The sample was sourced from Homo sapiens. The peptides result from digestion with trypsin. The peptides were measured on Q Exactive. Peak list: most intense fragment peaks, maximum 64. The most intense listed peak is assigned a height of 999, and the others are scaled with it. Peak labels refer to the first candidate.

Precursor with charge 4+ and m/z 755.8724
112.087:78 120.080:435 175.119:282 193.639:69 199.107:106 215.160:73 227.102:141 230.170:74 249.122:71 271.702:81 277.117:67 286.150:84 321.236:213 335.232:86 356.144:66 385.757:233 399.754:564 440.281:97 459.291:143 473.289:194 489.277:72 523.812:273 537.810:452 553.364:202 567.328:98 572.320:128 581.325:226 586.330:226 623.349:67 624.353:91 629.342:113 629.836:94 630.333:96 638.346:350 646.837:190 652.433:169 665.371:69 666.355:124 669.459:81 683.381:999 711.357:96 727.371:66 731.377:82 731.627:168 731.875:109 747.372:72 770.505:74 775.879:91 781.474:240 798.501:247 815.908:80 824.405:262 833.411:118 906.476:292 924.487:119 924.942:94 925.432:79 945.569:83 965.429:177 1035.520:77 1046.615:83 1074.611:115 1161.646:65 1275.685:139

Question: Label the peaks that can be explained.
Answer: y6 = 683.38 | b5^2+ = 399.75 | b7^2+ = 537.81 | immonium F = 120.08 | b9^2+ = 638.35 | y9-H3PO4 = 906.48 | y1 = 175.12 | y15-H3PO4^2+ = 824.41 | b5 = 798.50 | b5-NH3 = 781.47 | b8^2+ = 581.33 | y5 = 586.33 | b3-NH3 = 553.36 | b6^2+ = 473.29 | y12-H3PO4^2+ = 646.84 | b4-NH3 = 652.43 | precursor-H3PO4^4+ 13C = 731.63 | int(PE) = 227.10 | b9 = 1275.69 | b8-H2O^2+ = 572.32 | y6-NH3 = 666.36 | b7 = 1074.61 | b9-H2O^2+ = 629.34 | precursor-H3PO4^4+ 13C2 = 731.88 | int(PE-CO) = 199.11 | b2-NH3 = 440.28 | b9-NH3^2+ 13C = 630.33 | y13-H3PO4^2+ = 711.36 | y17-H3PO4^2+ = 924.94 | b9-NH3^2+ = 629.84 | y14-H3PO4^2+ = 775.88 | b4^2+ = 335.23 | y2-NH3 = 286.15 | b6 = 945.57 | a7 = 1046.62 | precursor-H3PO4^4+ = 731.38 | b4 = 669.46 | b12^2+ = 815.91 | immonium R-NH3 = 112.09 | y10-H3PO4 = 1035.52 | a5 = 770.51 | cleaved tag = 230.17 | y4 = 489.28 | int(EF-CO) = 249.12 | y6-H2O = 665.37 | b1^2+ = 193.64 | int(EF) = 277.12 | int(PEE) = 356.14 | b8 = 1161.65

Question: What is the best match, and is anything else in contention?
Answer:
- (tmt)-RALVEFESNPEETREPGS(ph)PPSVQR: highly likely, 90%
- (tmt)-RALVEFESNPEET(ph)REPGSPPSVQR: less likely, 5%

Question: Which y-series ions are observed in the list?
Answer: y1, y4, y5 and y6.

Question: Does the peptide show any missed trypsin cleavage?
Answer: Yes; the enzyme missed 2, after R1 and R14.

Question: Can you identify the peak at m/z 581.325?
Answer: It is b8^2+ at m/z 581.325: the first 8 residues (RALVEFES), charge 2+.

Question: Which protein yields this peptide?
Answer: Coiled-coil domain-containing protein 86 (CCDC86, Q9H6F5), residues 30 to 53.